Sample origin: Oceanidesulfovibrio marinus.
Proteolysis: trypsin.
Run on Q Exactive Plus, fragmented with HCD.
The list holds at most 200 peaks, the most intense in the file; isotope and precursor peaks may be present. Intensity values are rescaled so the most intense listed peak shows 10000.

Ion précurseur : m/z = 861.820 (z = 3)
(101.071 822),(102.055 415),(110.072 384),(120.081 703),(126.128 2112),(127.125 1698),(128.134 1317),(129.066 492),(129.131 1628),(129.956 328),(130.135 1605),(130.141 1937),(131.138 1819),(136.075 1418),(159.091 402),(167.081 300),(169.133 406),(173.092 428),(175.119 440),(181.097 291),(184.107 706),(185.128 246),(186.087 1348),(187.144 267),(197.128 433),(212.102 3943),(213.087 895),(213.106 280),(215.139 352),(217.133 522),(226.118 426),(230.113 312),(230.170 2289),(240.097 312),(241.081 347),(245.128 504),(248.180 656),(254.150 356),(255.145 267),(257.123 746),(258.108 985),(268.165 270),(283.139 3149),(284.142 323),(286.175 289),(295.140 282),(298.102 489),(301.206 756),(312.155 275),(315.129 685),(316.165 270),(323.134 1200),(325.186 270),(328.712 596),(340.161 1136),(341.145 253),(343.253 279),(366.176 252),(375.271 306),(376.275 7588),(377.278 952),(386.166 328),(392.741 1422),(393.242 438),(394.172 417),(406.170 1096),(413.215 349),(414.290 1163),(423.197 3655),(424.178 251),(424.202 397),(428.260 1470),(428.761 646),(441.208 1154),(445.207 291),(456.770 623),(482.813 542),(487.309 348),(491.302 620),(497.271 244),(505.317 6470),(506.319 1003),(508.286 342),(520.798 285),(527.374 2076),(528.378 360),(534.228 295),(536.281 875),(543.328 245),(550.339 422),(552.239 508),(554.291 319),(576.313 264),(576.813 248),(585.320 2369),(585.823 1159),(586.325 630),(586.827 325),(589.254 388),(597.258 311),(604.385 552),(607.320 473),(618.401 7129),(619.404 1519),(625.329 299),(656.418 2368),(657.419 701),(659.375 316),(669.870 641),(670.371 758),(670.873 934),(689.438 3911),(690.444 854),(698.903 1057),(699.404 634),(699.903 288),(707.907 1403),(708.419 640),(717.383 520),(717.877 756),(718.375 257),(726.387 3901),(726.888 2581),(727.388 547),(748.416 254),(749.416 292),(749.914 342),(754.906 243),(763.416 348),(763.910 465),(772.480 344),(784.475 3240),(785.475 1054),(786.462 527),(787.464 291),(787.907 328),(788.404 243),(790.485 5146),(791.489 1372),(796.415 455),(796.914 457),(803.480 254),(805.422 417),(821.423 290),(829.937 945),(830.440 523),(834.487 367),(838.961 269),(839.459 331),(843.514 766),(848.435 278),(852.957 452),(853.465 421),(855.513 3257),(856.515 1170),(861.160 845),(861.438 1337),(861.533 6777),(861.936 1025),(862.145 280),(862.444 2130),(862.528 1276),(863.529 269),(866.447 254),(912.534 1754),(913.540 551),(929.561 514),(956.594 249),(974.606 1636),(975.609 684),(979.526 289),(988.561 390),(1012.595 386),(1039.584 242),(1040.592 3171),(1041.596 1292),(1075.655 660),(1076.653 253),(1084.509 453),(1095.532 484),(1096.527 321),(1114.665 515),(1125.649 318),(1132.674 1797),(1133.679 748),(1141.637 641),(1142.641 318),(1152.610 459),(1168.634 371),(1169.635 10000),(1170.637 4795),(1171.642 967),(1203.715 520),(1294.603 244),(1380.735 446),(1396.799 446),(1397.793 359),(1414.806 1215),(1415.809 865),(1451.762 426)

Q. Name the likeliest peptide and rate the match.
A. (tmt)-ALLEQAGQEPNAGTIATALEK(tmt)
Reliability: high

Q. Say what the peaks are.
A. immonium Q 101.07; immonium E 102.06; reporter 126.13; reporter 127.13; reporter 128.13; internal AG 129.07; reporter 129.13; reporter 130.14; reporter 130.14; reporter 131.14; internal AT 173.09; internal PN-CO 184.11; internal IA 185.13; internal GQ 186.09; internal TI-CO 187.14; internal TI-H2O 197.13; internal PN 212.10; internal PN M+1 213.11; internal TI 215.14; internal AGT 230.11; cleaved tag 230.17; internal EQ-H2O 240.10; internal QAG 257.12; internal EQ 258.11; internal TIA-H2O 268.17; internal PNA 283.14; internal PNA M+1 284.14; internal TIA 286.18; b1 301.21; internal GQE 315.13; internal EPN-H2O 323.13; internal PNAG 340.16; internal EPN 341.15; y1 376.28; y1 M+1 377.28; internal EQAG 386.17; b2 414.29; internal PNAGT 441.21; y2-H2O 487.31; y2 505.32; y2 M+1 506.32; b3 527.37; b3 M+1 528.38; internal PNAGTI 554.29; y3 618.40; y3 M+1 619.40; b4 656.42; b4 M+1 657.42; y11++ 659.38; y4 689.44; y4 M+1 690.44; y12-H2O++ 698.90; y12-H2O++ M+1 699.40; y12-H2O++ M+2 699.90; y12++ 707.91; y13-H2O++ 763.42; y13-NH3++ 763.91; y5-H2O 772.48; b5 784.48; b5 M+1 785.48; y5 790.49; y5 M+1 791.49; y6-H2O 843.51; b6 855.51; b6 M+1 856.52; b7 912.53; b7 M+1 913.54; y7-H2O 956.59; y7 974.61; y7 M+1 975.61; a8 1012.60; b8 1040.59; b8 M+1 1041.60; y8 1075.66; y8 M+1 1076.65; y9-H2O 1114.67; y9 1132.67; y9 M+1 1133.68; a9 1141.64; a9 M+1 1142.64; b9-NH3 1152.61; b9 1169.64; b9 M+1 1170.64; b9 M+2 1171.64; y10 1203.72; b11 1380.74; y12-H2O 1396.80; y12-H2O M+1 1397.79; y12 1414.81; y12 M+1 1415.81; b12 1451.76

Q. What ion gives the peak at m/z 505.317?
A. The identity of the m/z 505.317 peak is y2: the last 2 residues (EK), charge 1+.